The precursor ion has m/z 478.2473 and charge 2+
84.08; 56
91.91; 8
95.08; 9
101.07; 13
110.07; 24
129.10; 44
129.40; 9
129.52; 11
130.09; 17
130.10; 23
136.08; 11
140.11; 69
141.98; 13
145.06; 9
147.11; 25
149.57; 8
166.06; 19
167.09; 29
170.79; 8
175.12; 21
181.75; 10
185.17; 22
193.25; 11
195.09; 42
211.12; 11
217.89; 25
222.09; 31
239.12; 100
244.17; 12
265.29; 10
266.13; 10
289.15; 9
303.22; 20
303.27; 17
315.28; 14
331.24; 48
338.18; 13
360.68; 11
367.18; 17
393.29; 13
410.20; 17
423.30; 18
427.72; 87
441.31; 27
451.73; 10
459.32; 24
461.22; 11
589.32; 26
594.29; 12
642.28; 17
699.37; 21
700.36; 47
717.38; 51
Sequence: THQEEK[+56.0262]K
ID confidence: probable, 90%
Molecular formula: C40H66N12O15 | Error: +3.1 ppm | Explained intensity: 47% | Backbone bonds with an ion: 5 of 6 | Taxon: Homo sapiens | Neutral mass: 954.480 Da | Order not fixed by the main ion series: none
Fragment ions: 84.08 immonium K-NH3, 101.07 immonium Q, 110.07 immonium H, 129.10 y1-H2O, 130.09 y1-NH3, 147.11 y1, 211.12 a2, 239.12 b2, 331.24 y2, 367.18 b3, 427.72 y6^2+, 589.32 y4, 699.37 y5-H2O, 700.36 y5-NH3, 717.38 y5

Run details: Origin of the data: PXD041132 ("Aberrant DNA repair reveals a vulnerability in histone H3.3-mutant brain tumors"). The sample originates from Homo sapiens. Experimental condition: strain: U2OS; material: cells (histone gel bands from total extract). The sample was digested using trypsin. The spectra come from Q Exactive HF, and fragmentation was by HCD.